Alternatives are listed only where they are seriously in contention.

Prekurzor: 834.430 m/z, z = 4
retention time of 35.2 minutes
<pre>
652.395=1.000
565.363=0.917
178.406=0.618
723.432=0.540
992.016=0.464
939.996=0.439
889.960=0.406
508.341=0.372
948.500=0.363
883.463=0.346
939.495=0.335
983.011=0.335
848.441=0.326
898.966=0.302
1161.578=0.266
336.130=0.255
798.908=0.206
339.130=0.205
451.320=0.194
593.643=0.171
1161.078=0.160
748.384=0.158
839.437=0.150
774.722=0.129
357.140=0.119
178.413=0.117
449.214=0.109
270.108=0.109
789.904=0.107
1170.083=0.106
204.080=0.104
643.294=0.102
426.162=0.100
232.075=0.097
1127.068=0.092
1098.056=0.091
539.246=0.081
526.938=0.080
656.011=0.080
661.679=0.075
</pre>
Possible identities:
1) (+304.21)-TNHIGHTGYLN(-17.03)TVTVSPDGSLC(+57.02)ASGGK(+304.21), speculative
2) (+304.21)-TN(-17.03)HIGHTGYLNTVTVSPDGSLC(+57.02)ASGGK(+304.21), speculative
The site of the modification is ambiguous.
Neutral mass: 3333.691 Da
Interpreted peaks, taking the likeliest candidate:
mz,ion
451.320,y_1
508.341,y_2
565.363,y_3
652.395,y_4
723.432,y_5
883.463,y_6
748.384,b_11^2
798.908,b_12^2
848.441,b_13^2
898.966,b_14^2
948.500,b_15^2
992.016,b_16^2
661.679,b_16^3
1098.056,b_18^2
1170.083,b_20^2
789.904,b_12-H2O^2
839.437,b_13-H2O^2
889.960,b_14-H2O^2
939.495,b_15-H2O^2
939.996,b_15-NH3^2
983.011,b_16-H2O^2
1161.078,b_20-H2O^2
1161.578,b_20-NH3^2
204.080,internal C(+57.02)A-CO
232.075,internal C(+57.02)A
270.108,internal PDG
357.140,internal SPDG

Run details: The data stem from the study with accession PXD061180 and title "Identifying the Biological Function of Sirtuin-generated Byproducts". Sample source (organism): Homo sapiens. Sample conditions: strain: HCT116; material: cell lysate; extract: soluble fraction after 48-58 °C heat gradient; multiplexed treatments: water control, O-acetyl-ADP-ribose, ADP-ribose, nicotinamide, NAD, AMP (1 mM each). The proteins underwent trypsin digestion. Instrument: Orbitrap Fusion Lumos; fragmentation: HCD.